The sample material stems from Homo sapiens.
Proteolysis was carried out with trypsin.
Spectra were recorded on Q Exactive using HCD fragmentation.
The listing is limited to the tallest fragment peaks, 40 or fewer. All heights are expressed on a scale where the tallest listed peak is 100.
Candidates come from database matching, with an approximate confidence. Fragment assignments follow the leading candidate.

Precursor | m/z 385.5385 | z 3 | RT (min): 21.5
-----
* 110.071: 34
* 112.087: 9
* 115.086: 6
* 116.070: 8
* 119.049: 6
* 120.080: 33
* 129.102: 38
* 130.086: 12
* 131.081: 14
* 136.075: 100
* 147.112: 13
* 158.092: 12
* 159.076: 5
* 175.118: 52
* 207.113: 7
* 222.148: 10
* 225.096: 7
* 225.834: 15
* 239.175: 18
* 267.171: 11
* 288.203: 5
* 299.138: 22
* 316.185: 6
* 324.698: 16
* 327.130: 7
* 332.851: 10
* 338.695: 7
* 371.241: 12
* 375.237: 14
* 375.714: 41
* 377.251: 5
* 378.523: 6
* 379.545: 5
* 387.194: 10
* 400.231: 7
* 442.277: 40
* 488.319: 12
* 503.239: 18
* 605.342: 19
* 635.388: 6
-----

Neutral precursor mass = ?
The m/z less the proton mass (1.00728), all multiplied by 3, is 1153.594 Da.

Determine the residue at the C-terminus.
Arginine [R].

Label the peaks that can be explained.
175.118 y1 +R, 288.203 y2 +L, 375.237 y3 +S, 488.319 y4 +I, 635.388 y5 +F, 332.851 y8³⁺ +HSH, 159.076 b2 +SA, 158.092 y1-NH3, 131.081 a2, 110.071 imm(H), 112.087 imm(R-NH3), 120.080 imm(F)

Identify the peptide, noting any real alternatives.
SAHSHFISLR
Match probability: 99%